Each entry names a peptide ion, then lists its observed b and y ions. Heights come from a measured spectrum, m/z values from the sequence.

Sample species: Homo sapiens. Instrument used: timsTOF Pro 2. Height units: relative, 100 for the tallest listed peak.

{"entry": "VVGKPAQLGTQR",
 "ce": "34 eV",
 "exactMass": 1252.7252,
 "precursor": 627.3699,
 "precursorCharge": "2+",
 "ms2": [[461.2467, 37, "y4"], [481.3133, 27, "b5"], [574.3307, 56, "y5"], [702.3893, 20, "y6"], [870.4792, 100, "y8"], [1055.5956, 16, "y10"]]}

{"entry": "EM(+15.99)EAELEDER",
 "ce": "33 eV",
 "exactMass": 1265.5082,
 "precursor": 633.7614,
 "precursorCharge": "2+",
 "ms2": [[304.1616, 36, "y2"], [419.1885, 25, "y3"], [477.1650, 27, "b4"], [548.2311, 41, "y4"], [661.3151, 100, "y5"], [790.3577, 21, "y6"], [861.3948, 27, "y7"], [990.4374, 39, "y8"]]}

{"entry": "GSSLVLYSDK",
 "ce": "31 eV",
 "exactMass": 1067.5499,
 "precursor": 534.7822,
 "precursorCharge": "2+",
 "ms2": [[262.1397, 33, "y2"], [345.1768, 35, "b4"], [349.1718, 29, "y3"], [512.2351, 76, "y4"], [625.3192, 100, "y5"], [724.3876, 53, "y6"], [807.4247, 31, "b8"], [837.4716, 32, "y7"], [924.5037, 24, "y8"]]}

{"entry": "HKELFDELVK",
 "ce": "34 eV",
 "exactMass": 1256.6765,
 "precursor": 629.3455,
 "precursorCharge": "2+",
 "ms2": [[359.2653, 62, "y3"], [395.2037, 93, "b3"], [488.3079, 82, "y4"], [655.3562, 81, "b5"], [750.4033, 100, "y6"], [770.3832, 85, "b6"], [863.4873, 75, "y7"], [899.4258, 51, "b7"], [992.5299, 72, "y8"], [1012.5098, 94, "b8"], [1111.5782, 44, "b9"], [1120.6249, 77, "y9"]]}

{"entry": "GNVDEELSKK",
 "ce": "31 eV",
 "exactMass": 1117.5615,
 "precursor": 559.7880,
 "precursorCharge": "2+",
 "ms2": [[275.2078, 60, "y2"], [362.2398, 48, "y3"], [604.3665, 49, "y5"], [733.4091, 44, "y6"], [757.3363, 53, "b7"], [848.4360, 100, "y7"], [947.5044, 58, "y8"]]}

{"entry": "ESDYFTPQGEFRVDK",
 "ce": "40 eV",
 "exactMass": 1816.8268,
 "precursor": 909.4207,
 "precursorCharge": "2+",
 "ms2": [[495.1722, 100, "b4"], [517.3093, 63, "y4"], [642.2406, 7, "b5"], [664.3777, 65, "y5"], [743.2883, 43, "b6"], [850.4418, 26, "y7"], [1075.5531, 33, "y9"], [1176.6007, 72, "y10"], [1486.7325, 41, "y12"]]}